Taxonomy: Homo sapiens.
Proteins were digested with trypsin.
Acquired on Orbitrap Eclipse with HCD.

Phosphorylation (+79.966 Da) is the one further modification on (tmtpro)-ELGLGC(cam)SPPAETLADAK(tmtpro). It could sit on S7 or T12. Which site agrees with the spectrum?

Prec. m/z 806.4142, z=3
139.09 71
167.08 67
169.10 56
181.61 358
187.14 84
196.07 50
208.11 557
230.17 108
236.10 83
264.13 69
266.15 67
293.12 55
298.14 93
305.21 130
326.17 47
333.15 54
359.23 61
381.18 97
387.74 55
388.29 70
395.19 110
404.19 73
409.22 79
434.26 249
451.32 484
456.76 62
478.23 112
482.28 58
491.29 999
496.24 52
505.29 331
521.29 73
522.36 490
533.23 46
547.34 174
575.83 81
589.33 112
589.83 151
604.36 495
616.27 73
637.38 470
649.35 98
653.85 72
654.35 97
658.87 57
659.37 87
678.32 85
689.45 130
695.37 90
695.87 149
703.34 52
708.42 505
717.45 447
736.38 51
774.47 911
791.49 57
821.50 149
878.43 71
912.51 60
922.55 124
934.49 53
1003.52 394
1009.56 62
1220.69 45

The site is S7, and the peptide is written (tmtpro)-ELGLGC(cam)S(ph)PPAETLADAK(tmtpro). When tested against y10++ at 658.87 and y6 at 922.55, the placement at S7 holds and the placement at T12 does not.

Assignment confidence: near certain
Identified fragments: 169.10 = int(PA); 266.15 = int(PPA); 298.14 = int(PAE); 305.21 = tag ion; 395.19 = int(PPAE); 434.26 = b1; 451.32 = y1; 496.24 = int(PPAET); 522.36 = y2; 547.34 = b2; 604.36 = b3; 637.38 = y3; 658.87 = y10++; 659.37 = y10++ 13C; 689.45 = a4; 708.42 = y4; 717.45 = b4; 774.47 = b5; 821.50 = y5; 922.55 = y6; 934.49 = b6; 1003.52 = b7-H3PO4